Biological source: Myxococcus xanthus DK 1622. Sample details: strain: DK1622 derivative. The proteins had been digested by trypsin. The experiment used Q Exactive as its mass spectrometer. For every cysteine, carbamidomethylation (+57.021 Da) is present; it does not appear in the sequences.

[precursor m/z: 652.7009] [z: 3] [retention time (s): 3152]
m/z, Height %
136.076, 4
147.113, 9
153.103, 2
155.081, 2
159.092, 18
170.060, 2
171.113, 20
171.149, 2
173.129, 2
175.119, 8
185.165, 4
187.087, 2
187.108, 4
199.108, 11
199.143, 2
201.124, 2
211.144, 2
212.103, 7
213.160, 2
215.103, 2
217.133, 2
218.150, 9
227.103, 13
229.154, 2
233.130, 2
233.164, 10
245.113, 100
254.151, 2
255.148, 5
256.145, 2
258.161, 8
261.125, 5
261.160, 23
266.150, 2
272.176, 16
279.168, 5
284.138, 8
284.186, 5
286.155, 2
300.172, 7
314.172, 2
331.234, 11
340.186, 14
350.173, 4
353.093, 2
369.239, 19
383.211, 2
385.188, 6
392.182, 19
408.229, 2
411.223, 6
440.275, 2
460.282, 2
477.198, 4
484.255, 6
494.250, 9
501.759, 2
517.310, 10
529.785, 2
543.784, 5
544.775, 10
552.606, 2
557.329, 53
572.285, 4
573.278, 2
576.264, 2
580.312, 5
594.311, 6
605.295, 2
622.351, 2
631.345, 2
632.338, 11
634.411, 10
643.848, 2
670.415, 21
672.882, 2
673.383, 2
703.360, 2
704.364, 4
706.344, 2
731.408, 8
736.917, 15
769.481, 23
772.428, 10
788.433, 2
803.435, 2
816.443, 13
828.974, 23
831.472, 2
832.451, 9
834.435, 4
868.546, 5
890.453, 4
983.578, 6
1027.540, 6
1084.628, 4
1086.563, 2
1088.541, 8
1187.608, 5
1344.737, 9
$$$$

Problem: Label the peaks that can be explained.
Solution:
147.113	y(1)
218.150	y(2)
331.234	y(3)
460.282	y(4)
557.329	y(5)
279.168	y(5)++
670.415	y(6)
769.481	y(7)
868.546	y(8)
983.578	y(9)
1084.628	y(10)
1344.737	y(12)
672.882	y(12)++
736.917	y(13)++
199.108	b(2)
385.188	b(3)
484.255	b(4)
1088.541	b(9)
544.775	b(9)++
1187.608	b(10)
594.311	b(10)++
643.848	b(11)++
201.124	y(2)-NH3
171.113	a(2)
314.172	DVV internal
340.186	LPE internal
383.211	PWV internal
411.223	PELA internal
477.198	PYTD internal
576.264	PYTDV internal
136.076	Y immonium
159.092	W immonium
673.383	y(12)++ isotope

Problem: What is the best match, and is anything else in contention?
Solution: TPWVKPYTDVVLPELAK (prob. 99%)